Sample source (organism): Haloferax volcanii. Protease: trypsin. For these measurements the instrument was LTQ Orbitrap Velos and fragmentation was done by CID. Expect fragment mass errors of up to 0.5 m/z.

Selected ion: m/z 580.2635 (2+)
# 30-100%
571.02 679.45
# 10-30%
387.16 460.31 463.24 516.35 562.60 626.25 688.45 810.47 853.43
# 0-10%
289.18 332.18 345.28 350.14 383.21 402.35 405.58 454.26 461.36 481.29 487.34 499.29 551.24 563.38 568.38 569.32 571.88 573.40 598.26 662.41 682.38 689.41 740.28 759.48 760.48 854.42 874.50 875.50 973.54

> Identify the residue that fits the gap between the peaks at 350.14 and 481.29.
With a residue mass of 131.04, methionine (M) matches the gap of 131.15.

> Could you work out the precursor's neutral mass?
That works out to 1158.512 Da: (m/z − 1.00728) × 2.

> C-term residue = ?
The residue is arginine (R).

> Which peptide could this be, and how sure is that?
EGYMYNLNR 0.99

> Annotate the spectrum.
ion	m/z
y2	289.18
y3	402.35
y4	516.35
y5	679.45
y6	810.47
y7	973.54
y7++	487.34
b3	350.14
b4	481.29
y4-NH3	499.29
y5-NH3	662.41
b3-H2O	332.18
b4-H2O	463.24
b5-H2O	626.25
b6-H2O	740.28
b7-H2O	853.43
precursor-H2O++	571.02

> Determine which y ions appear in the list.
y2, y3, y4, y5, y6 and y7.

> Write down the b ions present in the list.
b3 and b4.

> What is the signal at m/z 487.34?
mz=487.34; ion=y7++; description=the last 7 residues (YMYNLNR), charge 2+

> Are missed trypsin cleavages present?
None present.